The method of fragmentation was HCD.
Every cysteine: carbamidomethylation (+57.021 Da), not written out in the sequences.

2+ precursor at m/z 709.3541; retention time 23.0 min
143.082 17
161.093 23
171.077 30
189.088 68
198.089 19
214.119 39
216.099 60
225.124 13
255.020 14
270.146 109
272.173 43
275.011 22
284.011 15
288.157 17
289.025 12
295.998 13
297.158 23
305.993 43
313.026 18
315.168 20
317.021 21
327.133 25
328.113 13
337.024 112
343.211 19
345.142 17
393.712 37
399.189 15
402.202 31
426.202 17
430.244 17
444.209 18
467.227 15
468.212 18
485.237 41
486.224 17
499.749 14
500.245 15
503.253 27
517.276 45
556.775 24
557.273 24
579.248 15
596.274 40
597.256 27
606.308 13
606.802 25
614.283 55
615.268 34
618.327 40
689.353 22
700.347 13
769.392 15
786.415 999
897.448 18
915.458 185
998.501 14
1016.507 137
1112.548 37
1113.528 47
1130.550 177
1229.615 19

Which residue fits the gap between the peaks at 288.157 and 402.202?
The two peaks differ by 114.045; this matches asparagine (N), residue mass 114.043.

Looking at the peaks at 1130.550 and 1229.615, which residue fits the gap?
Gap 99.065: valine (V), residue mass 99.068.

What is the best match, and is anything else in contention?
STVNTEPATSSAPR
Confidence: firm, 99%

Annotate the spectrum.
161.093 a2, 171.077 b2-18, 189.088 b2, 198.089 internal NT-18, 214.119 internal VN, 216.099 internal NT, 270.146 b3-18, 272.173 y2, 288.157 b3, 297.158 internal TVN-18, 315.168 internal TVN, 327.133 internal NTE-18, 343.211 y3, 345.142 internal NTE, 393.712 y8^2, 399.189 internal TEPA, 402.202 b4, 430.244 y4, 444.209 internal VNTE, 485.237 b5-18, 486.224 b5-17, 499.749 y10-18^2, 500.245 y5-17, 503.253 b5, 517.276 y5, 556.775 y11-18^2, 557.273 y11-18^2 isotope, 606.308 y12-18^2, 606.802 y12-17^2, 614.283 b6-18, 615.268 b6-17, 618.327 y6, 700.347 parent-18^2, 769.392 y8-17, 786.415 y8, 897.448 y9-18, 915.458 y9, 998.501 y10-18, 1016.507 y10, 1112.548 y11-18, 1113.528 y11-17, 1130.550 y11, 1229.615 y12

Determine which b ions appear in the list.
b2, b3, b4 and b5.

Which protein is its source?
Sodium/hydrogen exchanger 6 (SLC9A6, Q92581), residues 637 to 650.

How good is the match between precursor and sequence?
m/z calculated: 709.3495. Resulting error: +6.5 ppm.

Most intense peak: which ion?
At m/z 786.415: y8, corresponding to the last 8 residues (PATSSAPR), charge 1+.